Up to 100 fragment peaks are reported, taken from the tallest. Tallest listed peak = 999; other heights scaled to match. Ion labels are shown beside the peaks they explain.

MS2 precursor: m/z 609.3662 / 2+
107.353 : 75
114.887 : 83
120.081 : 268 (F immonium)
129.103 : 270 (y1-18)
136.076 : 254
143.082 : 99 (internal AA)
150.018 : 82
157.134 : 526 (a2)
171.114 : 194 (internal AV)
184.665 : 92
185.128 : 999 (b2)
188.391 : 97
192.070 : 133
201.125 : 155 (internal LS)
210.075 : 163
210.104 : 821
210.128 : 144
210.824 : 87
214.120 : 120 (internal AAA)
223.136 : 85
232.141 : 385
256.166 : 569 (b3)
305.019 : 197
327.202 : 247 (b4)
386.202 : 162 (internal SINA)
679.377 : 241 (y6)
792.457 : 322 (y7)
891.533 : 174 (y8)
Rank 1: LAAAVLSINAFK
Reliability: 0.90
Modifications: none; Elemental formula: C57H96N14O15; Mass error: -0.1 ppm; Bond coverage: 5 of 11; Protein's organism: Bacillus subtilis; Order not fixed by the main ion series: L1-A2, S7-K12

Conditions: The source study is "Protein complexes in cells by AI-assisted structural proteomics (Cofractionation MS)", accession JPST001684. Taxon: Bacillus subtilis subsp. subtilis str. 168. The sample: strain: 168. The peptides result from digestion with trypsin. Note that the instrument was Q Exactive.